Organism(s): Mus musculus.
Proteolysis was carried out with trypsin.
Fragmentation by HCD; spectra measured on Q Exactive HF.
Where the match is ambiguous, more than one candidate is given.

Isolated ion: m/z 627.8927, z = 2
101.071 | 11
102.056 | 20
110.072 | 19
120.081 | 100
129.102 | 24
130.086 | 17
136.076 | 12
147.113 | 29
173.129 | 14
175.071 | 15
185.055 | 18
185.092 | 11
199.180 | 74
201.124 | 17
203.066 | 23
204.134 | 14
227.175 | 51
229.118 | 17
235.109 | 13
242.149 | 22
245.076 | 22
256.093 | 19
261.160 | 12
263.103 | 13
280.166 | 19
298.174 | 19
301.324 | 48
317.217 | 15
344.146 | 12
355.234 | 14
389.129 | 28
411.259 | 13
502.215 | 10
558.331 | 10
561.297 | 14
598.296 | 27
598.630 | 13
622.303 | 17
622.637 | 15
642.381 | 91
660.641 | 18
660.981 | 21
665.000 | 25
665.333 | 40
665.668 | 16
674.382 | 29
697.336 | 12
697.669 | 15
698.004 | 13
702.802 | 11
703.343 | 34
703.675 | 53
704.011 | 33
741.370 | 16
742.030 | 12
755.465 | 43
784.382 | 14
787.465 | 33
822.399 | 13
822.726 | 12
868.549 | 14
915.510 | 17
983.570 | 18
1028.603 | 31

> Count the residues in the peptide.
12 residues long.

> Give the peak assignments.
199.180 = a2 | 227.175 = b2 | 787.465 = y8 | 1028.603 = y10 | 147.113 = y1 | 674.382 = y7 | 129.102 = y1-H2O | 130.086 = y1-NH3 | 204.134 = y2 | 355.234 = internal-ILQ | 561.297 = y6 | 101.071 = imm. Q

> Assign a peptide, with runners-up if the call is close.
IILQLLNAATGK, 99%
Further peaks fit a co-eluting peptide: DSADLLPLDGLK, charge 2, m/z 628.84; its peaks: 203.066 = b2 | 317.217 = y3 | 389.129 = b4 | 502.215 = b5 | 642.381 = y6 | 755.465 = y7 | 868.549 = y8 | 983.570 = y9